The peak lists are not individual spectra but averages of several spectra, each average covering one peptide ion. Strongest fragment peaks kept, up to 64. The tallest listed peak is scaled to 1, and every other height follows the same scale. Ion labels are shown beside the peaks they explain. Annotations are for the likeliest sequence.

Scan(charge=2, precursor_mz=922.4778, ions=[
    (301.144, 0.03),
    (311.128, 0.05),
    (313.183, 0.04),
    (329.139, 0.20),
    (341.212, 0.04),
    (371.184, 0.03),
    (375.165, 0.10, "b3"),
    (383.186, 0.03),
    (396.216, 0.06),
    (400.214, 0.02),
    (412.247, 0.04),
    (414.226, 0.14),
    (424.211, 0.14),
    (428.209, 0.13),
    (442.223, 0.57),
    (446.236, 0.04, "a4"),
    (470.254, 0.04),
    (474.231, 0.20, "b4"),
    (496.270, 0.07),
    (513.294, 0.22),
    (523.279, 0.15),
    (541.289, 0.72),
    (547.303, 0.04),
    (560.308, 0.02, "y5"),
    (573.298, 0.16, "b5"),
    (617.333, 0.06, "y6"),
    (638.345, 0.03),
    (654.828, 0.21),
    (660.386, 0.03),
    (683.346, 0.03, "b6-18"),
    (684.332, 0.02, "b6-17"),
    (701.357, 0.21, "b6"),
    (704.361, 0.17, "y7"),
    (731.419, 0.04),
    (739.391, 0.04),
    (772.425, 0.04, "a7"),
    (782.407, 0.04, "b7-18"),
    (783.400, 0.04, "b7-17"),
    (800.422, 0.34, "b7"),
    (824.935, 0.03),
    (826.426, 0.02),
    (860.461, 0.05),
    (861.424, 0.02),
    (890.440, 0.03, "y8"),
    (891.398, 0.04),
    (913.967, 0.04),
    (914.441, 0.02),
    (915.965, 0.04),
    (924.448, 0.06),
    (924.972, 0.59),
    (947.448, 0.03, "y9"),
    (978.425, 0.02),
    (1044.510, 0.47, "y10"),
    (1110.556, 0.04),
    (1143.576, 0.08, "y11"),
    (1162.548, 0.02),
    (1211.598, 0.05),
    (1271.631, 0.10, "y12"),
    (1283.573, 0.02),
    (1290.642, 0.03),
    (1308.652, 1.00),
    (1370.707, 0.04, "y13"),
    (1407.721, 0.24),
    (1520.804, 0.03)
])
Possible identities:
1. C[Carbamidomethyl]TLVVQVPGWSGLSNAR [0.99]
Chemical formula: C80H130N24O24S
Theoretical neutral mass: 1842.9411 Da
Intensity explained: 29%

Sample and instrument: Sample source (organism): Zea mays. Acquired with CID fragmentation.